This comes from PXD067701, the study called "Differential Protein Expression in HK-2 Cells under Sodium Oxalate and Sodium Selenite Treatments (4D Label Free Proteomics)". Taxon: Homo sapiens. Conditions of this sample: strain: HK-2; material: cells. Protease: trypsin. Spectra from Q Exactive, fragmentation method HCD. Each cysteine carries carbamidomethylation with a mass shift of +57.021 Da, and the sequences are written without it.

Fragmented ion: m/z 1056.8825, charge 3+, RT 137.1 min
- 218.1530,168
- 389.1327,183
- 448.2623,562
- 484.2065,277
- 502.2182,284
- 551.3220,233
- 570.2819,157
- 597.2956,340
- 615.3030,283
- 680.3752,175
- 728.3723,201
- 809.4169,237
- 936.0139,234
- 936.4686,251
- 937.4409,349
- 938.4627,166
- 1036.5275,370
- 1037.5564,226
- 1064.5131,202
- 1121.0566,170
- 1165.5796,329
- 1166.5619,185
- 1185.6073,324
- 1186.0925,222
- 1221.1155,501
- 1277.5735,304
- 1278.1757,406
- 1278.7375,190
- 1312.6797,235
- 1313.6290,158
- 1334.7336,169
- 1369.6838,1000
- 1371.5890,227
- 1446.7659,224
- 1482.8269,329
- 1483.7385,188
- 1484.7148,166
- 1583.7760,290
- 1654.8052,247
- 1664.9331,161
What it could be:
* LSEGDLLAEIETDKATIGFEVQEEGYLAK	very high, 99%
PTMs: none
Chemical formula: C140H222N32O51
Bonds covered: 16 of 28
Protein's organism: Homo sapiens
Residues the ladder does not order: L1-S2, E3-D5, E11-K14, T16-I17, G18-F19, V21-Q22, G25-L27, A28-K29
Fragment annotation:
1369.6838 → y12
1221.1155 → y22(2+)
1036.5275 → y9
597.2956 → b6-H2O
1165.5796 → y10
1185.6073 → y21(2+)
1583.7760 → y14
502.2182 → b5
615.3030 → b6
484.2065 → b5-H2O
1654.8052 → y15
809.4169 → y7
551.3220 → y5
1064.5131 → y19(2+)
728.3723 → b7
389.1327 → int(SEGD)
680.3752 → y6
1121.0566 → y20(2+)
218.1530 → y2
1484.7148 → y27(2+)